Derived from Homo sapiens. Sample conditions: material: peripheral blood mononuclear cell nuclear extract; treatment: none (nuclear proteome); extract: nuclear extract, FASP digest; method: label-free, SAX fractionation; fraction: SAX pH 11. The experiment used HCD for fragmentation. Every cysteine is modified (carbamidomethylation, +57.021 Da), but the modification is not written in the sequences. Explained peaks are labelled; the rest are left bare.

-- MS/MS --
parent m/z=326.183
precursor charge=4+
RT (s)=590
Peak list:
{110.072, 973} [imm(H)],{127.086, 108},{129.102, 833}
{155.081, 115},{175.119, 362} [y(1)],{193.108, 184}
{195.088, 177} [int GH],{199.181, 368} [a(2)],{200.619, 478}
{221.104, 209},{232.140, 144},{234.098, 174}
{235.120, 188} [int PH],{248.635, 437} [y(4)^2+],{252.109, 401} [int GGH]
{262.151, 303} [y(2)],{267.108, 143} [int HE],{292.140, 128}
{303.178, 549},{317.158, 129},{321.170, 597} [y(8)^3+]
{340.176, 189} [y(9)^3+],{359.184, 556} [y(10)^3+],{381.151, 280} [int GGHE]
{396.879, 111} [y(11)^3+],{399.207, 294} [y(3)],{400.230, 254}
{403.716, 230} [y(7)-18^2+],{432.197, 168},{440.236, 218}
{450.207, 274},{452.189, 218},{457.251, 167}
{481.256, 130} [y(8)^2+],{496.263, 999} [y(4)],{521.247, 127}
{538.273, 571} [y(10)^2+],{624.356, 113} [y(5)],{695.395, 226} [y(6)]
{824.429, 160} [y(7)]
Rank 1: IIGGHEAKPHSR (very high)
Modifications: none | Theoretical neutral mass: 1300.7000 Da | Explained intensity: 64% | Bond coverage: 11 of 11